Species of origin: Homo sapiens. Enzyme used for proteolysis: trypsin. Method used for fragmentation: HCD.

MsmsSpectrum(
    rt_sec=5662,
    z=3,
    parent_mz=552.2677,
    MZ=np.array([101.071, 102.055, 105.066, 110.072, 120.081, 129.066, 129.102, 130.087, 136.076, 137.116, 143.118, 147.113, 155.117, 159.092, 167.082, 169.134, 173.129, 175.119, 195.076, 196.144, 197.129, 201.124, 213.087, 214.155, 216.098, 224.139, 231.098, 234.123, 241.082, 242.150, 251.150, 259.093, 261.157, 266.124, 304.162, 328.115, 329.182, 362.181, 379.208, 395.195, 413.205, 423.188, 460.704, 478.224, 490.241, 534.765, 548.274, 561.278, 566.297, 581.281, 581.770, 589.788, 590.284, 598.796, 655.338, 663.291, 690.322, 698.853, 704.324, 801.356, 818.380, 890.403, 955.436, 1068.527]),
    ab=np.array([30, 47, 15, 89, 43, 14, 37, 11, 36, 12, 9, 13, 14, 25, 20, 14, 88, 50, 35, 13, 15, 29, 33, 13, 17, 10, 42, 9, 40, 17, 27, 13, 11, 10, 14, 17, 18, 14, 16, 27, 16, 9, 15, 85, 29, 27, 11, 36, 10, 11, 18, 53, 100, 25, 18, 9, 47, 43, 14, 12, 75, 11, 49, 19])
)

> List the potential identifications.
EESIQLHQEAWER, confident

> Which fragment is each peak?
101.071 (imm Q) | 102.055 (a(1)) | 110.072 (imm H) | 159.092 (imm W) | 173.129 (internal SI-CO) | 175.119 (y(1)) | 201.124 (internal SI) | 214.155 (internal IQ-CO) | 231.098 (a(2)) | 241.082 (b(2)-H2O) | 242.150 (internal IQ) | 251.150 (internal LH) | 259.093 (b(2)) | 266.124 (internal HQ) | 304.162 (y(2)) | 328.115 (b(3)-H2O) | 329.182 (internal SIQ) | 379.208 (internal QLH) | 478.224 (y(7)++) | 490.241 (y(3)) | 534.765 (y(8)++) | 561.278 (y(4)) | 589.788 (y(9)-H2O++) | 590.284 (y(9)-NH3++) | 598.796 (y(9)++) | 655.338 (y(10)++) | 690.322 (y(5)) | 698.853 (y(11)++) | 801.356 (y(6)-NH3) | 818.380 (y(6)) | 955.436 (y(7)) | 1068.527 (y(8))

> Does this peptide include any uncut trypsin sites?
No.

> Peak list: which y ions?
y1, y2, y3, y4, y5, y6, y7, y8, y9, y10 and y11.